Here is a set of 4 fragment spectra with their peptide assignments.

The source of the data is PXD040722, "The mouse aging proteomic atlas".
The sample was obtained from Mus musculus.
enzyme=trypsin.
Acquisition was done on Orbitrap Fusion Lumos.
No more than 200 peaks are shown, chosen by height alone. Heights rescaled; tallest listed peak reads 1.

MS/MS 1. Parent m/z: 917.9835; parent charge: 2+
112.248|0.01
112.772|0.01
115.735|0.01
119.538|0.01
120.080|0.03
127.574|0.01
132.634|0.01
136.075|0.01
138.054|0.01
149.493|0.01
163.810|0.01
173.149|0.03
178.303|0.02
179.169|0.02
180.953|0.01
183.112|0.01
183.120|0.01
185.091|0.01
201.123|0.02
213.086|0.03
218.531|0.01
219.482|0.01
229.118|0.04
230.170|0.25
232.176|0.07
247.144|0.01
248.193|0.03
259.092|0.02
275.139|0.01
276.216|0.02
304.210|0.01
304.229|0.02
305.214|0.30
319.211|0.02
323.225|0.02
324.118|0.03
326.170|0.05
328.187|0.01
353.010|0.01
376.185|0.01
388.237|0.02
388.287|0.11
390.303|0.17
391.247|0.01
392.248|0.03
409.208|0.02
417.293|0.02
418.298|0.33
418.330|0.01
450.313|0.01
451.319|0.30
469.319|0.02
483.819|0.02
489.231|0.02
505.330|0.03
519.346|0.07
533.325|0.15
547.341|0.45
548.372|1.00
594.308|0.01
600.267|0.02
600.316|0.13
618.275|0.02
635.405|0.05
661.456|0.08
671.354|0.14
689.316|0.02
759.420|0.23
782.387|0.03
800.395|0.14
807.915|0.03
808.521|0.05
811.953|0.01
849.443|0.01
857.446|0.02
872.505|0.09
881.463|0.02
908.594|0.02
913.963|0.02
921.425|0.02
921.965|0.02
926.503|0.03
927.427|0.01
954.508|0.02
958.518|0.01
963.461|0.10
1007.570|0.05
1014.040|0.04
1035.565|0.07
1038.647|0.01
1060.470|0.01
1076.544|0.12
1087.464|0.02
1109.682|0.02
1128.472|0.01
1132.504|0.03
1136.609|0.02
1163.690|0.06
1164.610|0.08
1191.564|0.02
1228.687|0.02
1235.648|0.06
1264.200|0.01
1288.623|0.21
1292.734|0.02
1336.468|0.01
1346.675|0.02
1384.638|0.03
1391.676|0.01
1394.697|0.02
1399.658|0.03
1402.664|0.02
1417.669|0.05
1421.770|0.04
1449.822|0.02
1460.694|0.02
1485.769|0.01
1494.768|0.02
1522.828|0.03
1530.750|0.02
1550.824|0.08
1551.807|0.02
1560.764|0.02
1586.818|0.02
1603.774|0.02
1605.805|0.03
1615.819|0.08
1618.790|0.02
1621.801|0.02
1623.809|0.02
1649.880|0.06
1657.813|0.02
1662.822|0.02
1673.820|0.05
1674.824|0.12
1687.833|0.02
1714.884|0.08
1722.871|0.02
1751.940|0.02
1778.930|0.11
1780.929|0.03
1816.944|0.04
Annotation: 451.319 = y1+, 600.316 = y2+, 671.354 = y3+, 800.395 = y4+, 963.461 = y5+, 1076.544 = y6+, 1191.564 = y7+, 1288.623 = y8+, 1417.669 = y9+, 418.298 = b1+, 547.341 = b2+, 759.420 = b4+, 872.505 = b5+, 1035.565 = b6+, 1164.610 = b7+, 1235.648 = b8+, 1384.638 = b9+, 782.387 = y4-H2O+, 1399.658 = y9-H2O+, 390.303 = a1+, 519.346 = a2+, 1007.570 = a6+, 1136.609 = a7+, 185.091 = int(PD-CO), 201.123 = int(DL-CO), 213.086 = int(PD), 229.118 = int(DL), 326.170 = int(PDL), 489.231 = int(PDLY), 618.275 = int(PDLYE), 689.316 = int(PDLYEA), 136.075 = immonium Y, 305.214 = cleaved tag
Candidate: [+304.2071]-LEPDLYEAC[+45.9877]K[+304.2071] (90%)

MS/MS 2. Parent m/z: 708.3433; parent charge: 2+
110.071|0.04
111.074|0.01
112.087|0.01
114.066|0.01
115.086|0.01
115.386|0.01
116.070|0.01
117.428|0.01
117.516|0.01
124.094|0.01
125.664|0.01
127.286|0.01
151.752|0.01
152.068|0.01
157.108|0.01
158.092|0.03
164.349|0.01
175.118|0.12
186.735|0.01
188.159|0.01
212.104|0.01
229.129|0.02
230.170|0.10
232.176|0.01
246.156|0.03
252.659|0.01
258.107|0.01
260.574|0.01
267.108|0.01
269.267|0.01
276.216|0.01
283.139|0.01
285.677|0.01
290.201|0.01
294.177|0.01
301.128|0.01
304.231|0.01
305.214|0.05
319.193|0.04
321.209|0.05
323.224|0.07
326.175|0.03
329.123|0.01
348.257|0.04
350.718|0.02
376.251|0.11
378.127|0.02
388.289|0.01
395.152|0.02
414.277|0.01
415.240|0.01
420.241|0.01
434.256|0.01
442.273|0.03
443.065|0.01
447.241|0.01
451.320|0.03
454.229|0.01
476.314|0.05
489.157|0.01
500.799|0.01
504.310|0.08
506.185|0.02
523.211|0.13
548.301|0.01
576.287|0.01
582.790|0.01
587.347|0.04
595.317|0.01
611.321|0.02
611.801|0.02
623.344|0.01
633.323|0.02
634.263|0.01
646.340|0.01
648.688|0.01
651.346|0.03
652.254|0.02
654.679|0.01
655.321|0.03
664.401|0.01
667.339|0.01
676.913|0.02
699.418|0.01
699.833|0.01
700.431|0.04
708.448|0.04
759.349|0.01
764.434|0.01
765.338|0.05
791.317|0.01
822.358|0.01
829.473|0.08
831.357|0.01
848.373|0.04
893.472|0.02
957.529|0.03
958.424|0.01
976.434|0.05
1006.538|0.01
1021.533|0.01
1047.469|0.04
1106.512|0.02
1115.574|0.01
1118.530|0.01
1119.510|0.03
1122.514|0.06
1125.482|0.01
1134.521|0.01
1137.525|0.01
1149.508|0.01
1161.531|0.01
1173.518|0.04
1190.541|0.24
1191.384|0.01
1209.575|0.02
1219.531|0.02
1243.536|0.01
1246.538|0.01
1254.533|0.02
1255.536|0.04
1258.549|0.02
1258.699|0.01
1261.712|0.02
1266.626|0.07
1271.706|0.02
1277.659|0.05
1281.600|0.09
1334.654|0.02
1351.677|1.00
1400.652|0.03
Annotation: 175.118 = y1+, 246.156 = y2+, 395.152 = y3+, 523.211 = y4+, 652.254 = y5+, 765.338 = y6+, 376.251 = b1+, 504.310 = b2+, 651.346 = b3+, 764.434 = b4+, 893.472 = b5+, 1021.533 = b6+, 157.108 = y1-H2O+, 158.092 = y1-NH3+, 229.129 = y2-NH3+, 378.127 = y3-NH3+, 506.185 = y4-NH3+, 848.373 = y7-CH4SO+, 976.434 = y8-CH4SO+, 587.347 = b3-CH4SO+, 700.431 = b4-CH4SO+, 829.473 = b5-CH4SO+, 957.529 = b6-CH4SO+, 348.257 = a1+, 476.314 = a2+, 623.344 = a3+, 699.833 = precursor-NH3++, 112.087 = immonium R-NH3, 305.214 = cleaved tag
Candidate: [+304.2071]-AQM[+15.9949]LEQC[+45.9877]AR (90%)

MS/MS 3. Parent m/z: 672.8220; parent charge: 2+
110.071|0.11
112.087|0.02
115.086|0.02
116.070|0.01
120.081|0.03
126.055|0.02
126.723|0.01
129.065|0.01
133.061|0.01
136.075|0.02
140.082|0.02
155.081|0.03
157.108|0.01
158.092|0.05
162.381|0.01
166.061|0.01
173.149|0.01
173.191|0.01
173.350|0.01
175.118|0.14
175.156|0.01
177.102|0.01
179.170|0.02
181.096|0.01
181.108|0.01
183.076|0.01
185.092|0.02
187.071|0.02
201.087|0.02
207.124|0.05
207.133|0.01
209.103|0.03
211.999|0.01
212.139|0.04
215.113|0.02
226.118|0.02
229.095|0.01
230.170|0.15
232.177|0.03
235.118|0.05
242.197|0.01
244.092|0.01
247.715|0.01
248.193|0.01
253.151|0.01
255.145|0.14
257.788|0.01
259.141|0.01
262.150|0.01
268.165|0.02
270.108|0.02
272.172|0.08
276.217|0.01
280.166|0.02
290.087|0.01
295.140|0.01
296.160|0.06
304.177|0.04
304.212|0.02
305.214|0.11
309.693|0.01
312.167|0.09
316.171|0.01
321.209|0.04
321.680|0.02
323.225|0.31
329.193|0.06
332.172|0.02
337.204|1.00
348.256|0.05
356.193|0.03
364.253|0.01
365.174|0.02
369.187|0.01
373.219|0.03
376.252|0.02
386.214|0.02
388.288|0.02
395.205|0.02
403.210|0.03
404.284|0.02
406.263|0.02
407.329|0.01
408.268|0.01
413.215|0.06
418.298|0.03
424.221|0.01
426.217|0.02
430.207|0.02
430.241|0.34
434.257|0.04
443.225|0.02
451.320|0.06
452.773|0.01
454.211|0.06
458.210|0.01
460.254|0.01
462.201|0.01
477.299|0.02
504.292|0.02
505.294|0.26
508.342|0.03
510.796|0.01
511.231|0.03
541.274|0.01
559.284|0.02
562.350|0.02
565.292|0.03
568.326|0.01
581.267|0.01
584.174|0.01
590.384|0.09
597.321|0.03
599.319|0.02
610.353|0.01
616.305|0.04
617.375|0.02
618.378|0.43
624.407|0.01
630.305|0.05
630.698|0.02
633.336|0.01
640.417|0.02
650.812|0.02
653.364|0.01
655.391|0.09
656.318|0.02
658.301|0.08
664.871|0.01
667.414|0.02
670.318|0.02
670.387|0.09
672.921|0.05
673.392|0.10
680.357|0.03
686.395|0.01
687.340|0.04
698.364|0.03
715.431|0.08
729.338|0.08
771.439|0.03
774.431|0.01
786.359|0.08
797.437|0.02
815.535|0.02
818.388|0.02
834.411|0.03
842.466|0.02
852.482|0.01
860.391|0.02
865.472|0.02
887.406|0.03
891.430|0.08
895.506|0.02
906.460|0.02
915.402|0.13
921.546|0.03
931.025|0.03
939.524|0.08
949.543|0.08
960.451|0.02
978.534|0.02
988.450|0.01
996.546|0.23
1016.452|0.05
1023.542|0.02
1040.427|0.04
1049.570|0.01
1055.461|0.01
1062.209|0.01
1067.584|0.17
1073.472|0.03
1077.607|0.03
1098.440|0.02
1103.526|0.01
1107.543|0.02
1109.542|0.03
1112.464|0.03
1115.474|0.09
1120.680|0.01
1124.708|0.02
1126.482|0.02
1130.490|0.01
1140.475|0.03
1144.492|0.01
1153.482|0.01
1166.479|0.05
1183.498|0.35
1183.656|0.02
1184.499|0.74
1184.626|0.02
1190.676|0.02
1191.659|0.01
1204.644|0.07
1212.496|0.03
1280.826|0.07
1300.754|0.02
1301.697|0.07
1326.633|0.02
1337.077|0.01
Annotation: 175.118 = y1+, 272.172 = y2+, 329.193 = y3+, 430.241 = y4+, 559.284 = y5+, 616.305 = y6+, 687.340 = y7+, 834.411 = y8+, 891.430 = y9+, 454.211 = b1+, 511.231 = b2+, 658.301 = b3+, 729.338 = b4+, 786.359 = b5+, 915.402 = b6+, 1016.452 = b7+, 1073.472 = b8+, 157.108 = y1-H2O+, 158.092 = y1-NH3+, 255.145 = y2-NH3+, 312.167 = y3-NH3+, 413.215 = y4-NH3+, 541.274 = y5-H2O+, 670.318 = y7-NH3+, 1055.461 = b8-H2O+, 426.217 = a1+, 630.305 = a3+, 887.406 = a6+, 988.450 = a7+, 112.087 = immonium R-NH3, 120.081 = immonium F, 305.214 = cleaved tag
Candidate: [+304.2071]-C[+45.9877]GFAGETGPR (90%)

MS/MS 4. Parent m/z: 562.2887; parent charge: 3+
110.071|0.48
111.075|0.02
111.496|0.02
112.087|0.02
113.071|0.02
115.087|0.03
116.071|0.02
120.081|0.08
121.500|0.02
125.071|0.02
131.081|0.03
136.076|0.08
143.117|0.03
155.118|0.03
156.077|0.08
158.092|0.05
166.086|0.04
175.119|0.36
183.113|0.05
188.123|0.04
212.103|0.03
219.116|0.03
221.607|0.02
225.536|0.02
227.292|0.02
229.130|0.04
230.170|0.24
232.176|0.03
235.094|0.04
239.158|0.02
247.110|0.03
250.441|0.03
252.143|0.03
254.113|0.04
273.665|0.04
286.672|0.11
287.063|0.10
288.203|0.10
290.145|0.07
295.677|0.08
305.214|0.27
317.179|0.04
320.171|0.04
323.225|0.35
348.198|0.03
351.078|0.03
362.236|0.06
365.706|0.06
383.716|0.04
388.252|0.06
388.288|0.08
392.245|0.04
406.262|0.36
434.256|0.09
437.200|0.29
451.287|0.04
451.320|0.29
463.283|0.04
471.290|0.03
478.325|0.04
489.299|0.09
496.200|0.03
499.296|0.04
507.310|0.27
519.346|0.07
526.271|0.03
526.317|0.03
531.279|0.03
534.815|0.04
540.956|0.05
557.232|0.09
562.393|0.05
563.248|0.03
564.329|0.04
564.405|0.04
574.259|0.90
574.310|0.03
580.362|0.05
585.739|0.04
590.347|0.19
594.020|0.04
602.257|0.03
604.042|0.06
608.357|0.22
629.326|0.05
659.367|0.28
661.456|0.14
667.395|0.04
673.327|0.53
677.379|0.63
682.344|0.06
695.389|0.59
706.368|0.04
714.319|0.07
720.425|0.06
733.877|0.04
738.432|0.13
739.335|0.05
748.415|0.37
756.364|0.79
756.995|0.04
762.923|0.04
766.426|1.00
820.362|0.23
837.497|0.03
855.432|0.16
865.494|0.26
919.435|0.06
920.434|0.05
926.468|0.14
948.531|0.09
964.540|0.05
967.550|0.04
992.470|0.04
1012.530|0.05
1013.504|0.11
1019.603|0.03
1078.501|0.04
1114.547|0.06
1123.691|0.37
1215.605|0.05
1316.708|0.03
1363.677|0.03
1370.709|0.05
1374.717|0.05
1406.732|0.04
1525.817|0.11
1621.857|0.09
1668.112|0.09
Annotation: 175.119 = y1+, 288.203 = y2+, 437.200 = y3+, 574.259 = y4+, 673.327 = y5+, 820.362 = y6+, 919.435 = y7+, 406.262 = b1+, 507.310 = b2+, 608.357 = b3+, 695.389 = b4+, 766.426 = b5+, 865.494 = b6+, 1012.530 = b7+, 158.092 = y1-NH3+, 557.232 = y4-NH3+, 756.364 = y6-CH4SO+, 855.432 = y7-CH4SO+, 926.468 = y8-CH4SO+, 1013.504 = y9-CH4SO+, 1114.547 = y10-CH4SO+, 1215.605 = y11-CH4SO+, 489.299 = b2-H2O+, 590.347 = b3-H2O+, 677.379 = b4-H2O+, 748.415 = b5-H2O+, 948.531 = b7-CH4SO+, 580.362 = a3+, 667.395 = a4+, 738.432 = a5+, 837.497 = a6+, 540.956 = precursor-CH4SO+++, 219.116 = int(VM[+15.9949]-CO), 247.110 = int(VM[+15.9949]), 287.063 = int(HC[+45.9877]), 110.071 = immonium H, 112.087 = immonium R-NH3, 305.214 = cleaved tag, 111.075 = immonium H isotope, 920.434 = y7+ isotope
Candidate: [+304.2071]-TTTSAVM[+15.9949]VHC[+45.9877]LR (90%)